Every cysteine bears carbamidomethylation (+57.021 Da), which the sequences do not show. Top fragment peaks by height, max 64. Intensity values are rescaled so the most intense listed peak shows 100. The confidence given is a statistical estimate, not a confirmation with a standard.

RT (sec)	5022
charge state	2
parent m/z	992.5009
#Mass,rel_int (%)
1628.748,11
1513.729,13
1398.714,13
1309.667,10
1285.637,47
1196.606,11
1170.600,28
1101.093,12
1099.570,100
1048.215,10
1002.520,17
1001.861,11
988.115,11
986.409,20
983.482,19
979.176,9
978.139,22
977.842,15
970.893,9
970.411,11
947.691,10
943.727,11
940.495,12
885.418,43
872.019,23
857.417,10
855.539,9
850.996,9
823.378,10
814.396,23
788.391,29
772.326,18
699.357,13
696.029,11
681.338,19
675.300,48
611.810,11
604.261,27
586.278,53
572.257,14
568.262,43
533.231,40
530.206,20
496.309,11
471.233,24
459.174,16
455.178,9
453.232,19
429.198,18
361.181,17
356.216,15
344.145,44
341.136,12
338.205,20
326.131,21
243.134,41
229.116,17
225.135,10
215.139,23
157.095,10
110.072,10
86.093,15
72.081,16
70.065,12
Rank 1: EILDDIDAPTIIAAGDADR (99%)
Formula: C84H138N22O33
Precursor mass error: +3.8 ppm
Intensity explained: 66%
Backbone bonds with an ion: 13 of 18
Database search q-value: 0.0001
Organism: Haloferax mediterranei
Peaks accounted for: imm(P) at 70.065, a2 at 215.139, int LD at 229.116, b2 at 243.134, b3-H2O at 338.205, int LDD at 344.145, b3 at 356.216, y3 at 361.181, b4-H2O at 453.232, int DDID at 459.174, int PTIIA at 496.309, y5 at 533.231, b5-H2O at 568.262, b5 at 586.278, y6 at 604.261, y7 at 675.300, b6-H2O at 681.338, b6 at 699.357, y8 at 788.391, b7 at 814.396, a8 at 857.417, b8 at 885.418, precursor-H2O(2+) at 983.482, y10 at 1002.520, y11 at 1099.570, y12 at 1170.600, b11 at 1196.606, y13 at 1285.637, b12 at 1309.667, y14 at 1398.714, y15 at 1513.729, y16 at 1628.748

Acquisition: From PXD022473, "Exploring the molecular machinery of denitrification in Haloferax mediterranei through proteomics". This sample is of Haloferax mediterranei ATCC 33500 origin. Experimental condition: strain: R-4 (ATCC 33500); material: membrane fraction (detergent micelles); genotype: wild type; treatment: anaerobic with 50 mM nitrate (denitrifying); time: 6 days anaerobic incubation; medium: 20% salt water with 0.5% yeast extract; extract: Triton X-100 solubilised membrane proteins; method: reversed-phase peptide LC, positive ESI QTOF, Auto MS/MS. Enzyme used for proteolysis: trypsin. These are CID spectra.